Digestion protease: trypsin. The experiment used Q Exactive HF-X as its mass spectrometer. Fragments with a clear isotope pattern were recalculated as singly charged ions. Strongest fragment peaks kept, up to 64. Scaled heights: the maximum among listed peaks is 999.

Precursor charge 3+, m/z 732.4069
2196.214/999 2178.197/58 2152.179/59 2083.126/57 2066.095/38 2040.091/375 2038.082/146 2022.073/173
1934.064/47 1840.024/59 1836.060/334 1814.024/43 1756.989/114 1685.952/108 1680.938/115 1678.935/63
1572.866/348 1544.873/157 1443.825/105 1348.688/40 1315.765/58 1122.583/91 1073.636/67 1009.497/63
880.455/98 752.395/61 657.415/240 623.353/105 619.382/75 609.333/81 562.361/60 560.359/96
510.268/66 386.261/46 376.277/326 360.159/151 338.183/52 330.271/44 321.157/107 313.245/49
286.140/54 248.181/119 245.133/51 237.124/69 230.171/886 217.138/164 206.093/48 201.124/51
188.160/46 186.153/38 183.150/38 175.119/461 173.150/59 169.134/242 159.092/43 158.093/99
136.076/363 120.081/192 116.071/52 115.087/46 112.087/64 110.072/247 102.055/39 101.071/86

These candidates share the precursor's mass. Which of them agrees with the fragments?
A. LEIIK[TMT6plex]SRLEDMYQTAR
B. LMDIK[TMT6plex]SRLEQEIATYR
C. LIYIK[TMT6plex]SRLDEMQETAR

Answer: B (LMDIK[TMT6plex]SRLEQEIATYR).

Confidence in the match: 99%
Explained peaks: y1 = 175.119 | y2 = 338.183 | y4 = 510.268 | y5 = 623.353 | y6 = 752.395 | y7 = 880.455 | y8 = 1009.497 | y9 = 1122.583 | y13 = 1836.060 | b2 = 245.133 | b3 = 360.159 | b7 = 1073.636 | b9 = 1315.765 | b10 = 1443.825 | b11 = 1572.866 | b12 = 1685.952 | b13 = 1756.989 | y1-NH3 = 158.093 | y2-NH3 = 321.157 | y11-NH3 = 1348.688 | y14-NH3 = 1934.064 | b14-H2O = 1840.024 | a2 = 217.138 | a11 = 1544.873 | imm. Q = 101.071 | imm. E = 102.055 | imm. R-NH3 = 112.087 | imm. Y = 136.076 | cleaved tag = 230.171